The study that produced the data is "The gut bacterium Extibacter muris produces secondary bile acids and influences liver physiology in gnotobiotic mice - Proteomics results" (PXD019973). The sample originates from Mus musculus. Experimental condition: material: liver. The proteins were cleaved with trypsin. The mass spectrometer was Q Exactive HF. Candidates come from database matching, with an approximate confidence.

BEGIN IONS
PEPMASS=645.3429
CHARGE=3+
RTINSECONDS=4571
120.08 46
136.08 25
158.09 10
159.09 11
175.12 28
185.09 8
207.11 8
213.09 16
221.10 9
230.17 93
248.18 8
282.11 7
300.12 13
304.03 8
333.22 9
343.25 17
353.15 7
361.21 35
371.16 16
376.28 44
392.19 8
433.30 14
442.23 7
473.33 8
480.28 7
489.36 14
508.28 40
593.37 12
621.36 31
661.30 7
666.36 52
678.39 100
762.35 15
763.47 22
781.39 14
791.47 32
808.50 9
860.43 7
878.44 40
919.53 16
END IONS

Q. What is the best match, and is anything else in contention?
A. (tmt)-MFLGIQHPDSAVSFR - 0.98

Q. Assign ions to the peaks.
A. F immonium (120.08), y1-NH3 (158.09), y1 (175.12), internal-PD-CO (185.09), internal-PD (213.09), tag ion (230.17), internal-PDS-H2O (282.11), internal-PDS (300.12), a1 (333.22), b1 (361.21), internal-PDSA (371.16), y3-NH3 (392.19), a2 (480.28), b2 (508.28), a3 (593.37), b3 (621.36), y6 (666.36), b4 (678.39), a5 (763.47), y7 (781.39), b5 (791.47), y8-H2O (860.43), y8 (878.44), b6 (919.53)

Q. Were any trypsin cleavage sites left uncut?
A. Zero missed sites.